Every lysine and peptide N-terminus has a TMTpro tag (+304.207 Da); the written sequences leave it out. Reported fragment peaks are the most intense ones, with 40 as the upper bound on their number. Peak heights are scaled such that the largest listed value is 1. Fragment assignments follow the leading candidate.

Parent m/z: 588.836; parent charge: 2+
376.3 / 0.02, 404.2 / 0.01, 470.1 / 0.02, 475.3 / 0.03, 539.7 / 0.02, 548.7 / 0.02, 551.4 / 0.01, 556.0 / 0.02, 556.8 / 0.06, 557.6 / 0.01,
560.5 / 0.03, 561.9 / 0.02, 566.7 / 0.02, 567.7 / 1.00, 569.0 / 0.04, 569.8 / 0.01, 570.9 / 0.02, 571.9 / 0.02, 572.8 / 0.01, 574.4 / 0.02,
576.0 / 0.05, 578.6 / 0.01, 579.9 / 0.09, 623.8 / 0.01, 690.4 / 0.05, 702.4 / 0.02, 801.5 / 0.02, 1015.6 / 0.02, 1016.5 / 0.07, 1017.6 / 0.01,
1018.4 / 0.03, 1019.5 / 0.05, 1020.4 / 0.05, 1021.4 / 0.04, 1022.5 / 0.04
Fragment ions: 376.3 (b1+) | 475.3 (b2+) | 579.9 (precursor-H2O++) | 690.4 (b4+) | 702.4 (y6+) | 801.5 (y7+)
Potential peptides:
1. AVTNPQSR, low
Precursor neutral mass: 1175.657 Da

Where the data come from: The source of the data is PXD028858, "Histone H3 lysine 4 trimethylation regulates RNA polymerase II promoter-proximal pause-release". Organism(s): Mus musculus. Sample conditions: strain: E14 embryonic stem cells, DPY30-mAID; material: cells; extract: immunoprecipitate; mixed conditions: vehicle (DMSO) 0 h and auxin 8 h; anti-RNA polymerase II and IgG control pull-downs. Proteins were subjected to digestion with trypsin. The instrument was Orbitrap Fusion Lumos, and the fragmentation method was CID. MS2 resolution: low (0.5 m/z tolerance).